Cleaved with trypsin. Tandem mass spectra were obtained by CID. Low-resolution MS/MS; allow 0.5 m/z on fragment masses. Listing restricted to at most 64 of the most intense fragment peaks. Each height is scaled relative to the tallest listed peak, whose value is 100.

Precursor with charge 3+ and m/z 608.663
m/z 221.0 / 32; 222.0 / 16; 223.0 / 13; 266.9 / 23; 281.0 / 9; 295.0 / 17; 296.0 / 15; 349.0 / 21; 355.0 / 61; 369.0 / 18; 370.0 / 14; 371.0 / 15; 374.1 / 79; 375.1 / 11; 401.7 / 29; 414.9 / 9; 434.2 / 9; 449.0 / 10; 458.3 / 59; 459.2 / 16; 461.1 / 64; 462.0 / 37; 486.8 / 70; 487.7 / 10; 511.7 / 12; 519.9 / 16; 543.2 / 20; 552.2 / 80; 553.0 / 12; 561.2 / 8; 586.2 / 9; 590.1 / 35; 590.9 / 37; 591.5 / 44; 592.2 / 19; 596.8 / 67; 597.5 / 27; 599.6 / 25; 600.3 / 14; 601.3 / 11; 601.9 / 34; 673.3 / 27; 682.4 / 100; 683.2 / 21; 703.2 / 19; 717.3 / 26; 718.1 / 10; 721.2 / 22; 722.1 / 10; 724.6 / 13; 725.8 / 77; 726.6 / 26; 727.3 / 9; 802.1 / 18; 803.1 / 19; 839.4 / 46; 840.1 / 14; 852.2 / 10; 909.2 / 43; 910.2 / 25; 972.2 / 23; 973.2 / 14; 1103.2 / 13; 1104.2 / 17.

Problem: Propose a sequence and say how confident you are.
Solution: QFTPTQVLGMLFSNLK - firm, 99%

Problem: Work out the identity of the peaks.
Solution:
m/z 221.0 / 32 none; 222.0 / 16 none; 223.0 / 13 none; 266.9 / 23 none; 281.0 / 9 none; 295.0 / 17 none; 296.0 / 15 none; 349.0 / 21 a3; 355.0 / 61 none; 369.0 / 18 none; 370.0 / 14 none; 371.0 / 15 none; 374.1 / 79 y3; 375.1 / 11 y3 13C; 401.7 / 29 none; 414.9 / 9 none; 434.2 / 9 none; 449.0 / 10 none; 458.3 / 59 b8++; 459.2 / 16 none; 461.1 / 64 y4; 462.0 / 37 none; 486.8 / 70 b9++; 487.7 / 10 none; 511.7 / 12 y9++; 519.9 / 16 none; 543.2 / 20 b10-H2O++; 552.2 / 80 b10++; 553.0 / 12 none; 561.2 / 8 y10++; 586.2 / 9 none; 590.1 / 35 none; 590.9 / 37 none; 591.5 / 44 none; 592.2 / 19 none; 596.8 / 67 none; 597.5 / 27 none; 599.6 / 25 none; 600.3 / 14 none; 601.3 / 11 none; 601.9 / 34 none; 673.3 / 27 b12-H2O++; 682.4 / 100 b12++; 683.2 / 21 none; 703.2 / 19 b6; 717.3 / 26 none; 718.1 / 10 none; 721.2 / 22 y6; 722.1 / 10 y6 13C; 724.6 / 13 y13++; 725.8 / 77 b13++; 726.6 / 26 none; 727.3 / 9 none; 802.1 / 18 b7; 803.1 / 19 none; 839.4 / 46 b15++; 840.1 / 14 none; 852.2 / 10 y7; 909.2 / 43 y8; 910.2 / 25 y8 13C; 972.2 / 23 b9; 973.2 / 14 b9 13C; 1103.2 / 13 none; 1104.2 / 17 none.

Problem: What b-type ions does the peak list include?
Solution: b6, b7, b8, b9, b10, b12, b13 and b15.

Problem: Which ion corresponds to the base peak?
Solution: The ion observed at m/z 682.4 is b12++. It represents the first 12 residues (QFTPTQVLGMLF), charge 2+.